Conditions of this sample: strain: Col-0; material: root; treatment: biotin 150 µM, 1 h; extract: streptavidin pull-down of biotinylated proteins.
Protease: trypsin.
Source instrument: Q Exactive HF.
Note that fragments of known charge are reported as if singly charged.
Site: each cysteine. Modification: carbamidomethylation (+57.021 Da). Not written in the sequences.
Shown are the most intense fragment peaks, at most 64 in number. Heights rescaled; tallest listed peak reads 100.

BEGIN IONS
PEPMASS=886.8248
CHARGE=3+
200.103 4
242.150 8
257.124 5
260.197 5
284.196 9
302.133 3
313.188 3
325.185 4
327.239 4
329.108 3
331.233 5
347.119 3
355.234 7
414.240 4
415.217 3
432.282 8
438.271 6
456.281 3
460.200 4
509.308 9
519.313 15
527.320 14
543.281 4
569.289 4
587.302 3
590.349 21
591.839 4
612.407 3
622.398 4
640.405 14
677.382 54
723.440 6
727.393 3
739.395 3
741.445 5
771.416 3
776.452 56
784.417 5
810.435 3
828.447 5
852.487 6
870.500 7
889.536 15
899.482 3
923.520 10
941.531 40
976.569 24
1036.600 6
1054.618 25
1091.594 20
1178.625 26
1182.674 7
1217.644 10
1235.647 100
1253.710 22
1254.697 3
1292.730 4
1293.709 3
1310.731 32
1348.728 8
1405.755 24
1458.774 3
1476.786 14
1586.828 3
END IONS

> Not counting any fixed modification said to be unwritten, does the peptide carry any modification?
No, none to report.

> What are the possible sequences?
LGIATALTEALQAGIGSDSLVSASTALK
Probability: 99%

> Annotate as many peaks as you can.
int. QA 200.103; int. LQ 242.150; int. QAG 257.124; y2 260.197; b3 284.196; int. TEA 302.133; int. ALQ 313.188; a4 327.239; y3 331.233; int. GSDS 347.119; b4 355.234; int. ALTE 415.217; y4 432.282; b5-H2O 438.271; b5 456.281; b6-H2O 509.308; y5 519.313; b6 527.320; y6 590.349; a7 612.407; b7-H2O 622.398; b7 640.405; y7 677.382; b8-H2O 723.440; b8 741.445; y8 776.452; b9-H2O 852.487; b9 870.500; y9 889.536; b10-H2O 923.520; b10 941.531; y10 976.569; b11-H2O 1036.600; b11 1054.618; y11 1091.594; y12 1178.625; b12 1182.674; y13-H2O 1217.644; y13 1235.647; b13 1253.710; b14-H2O 1292.730; b14-NH3 1293.709; b14 1310.731; y14 1348.728; y15 1405.755; y16-H2O 1458.774; y16 1476.786; y17-H2O 1586.828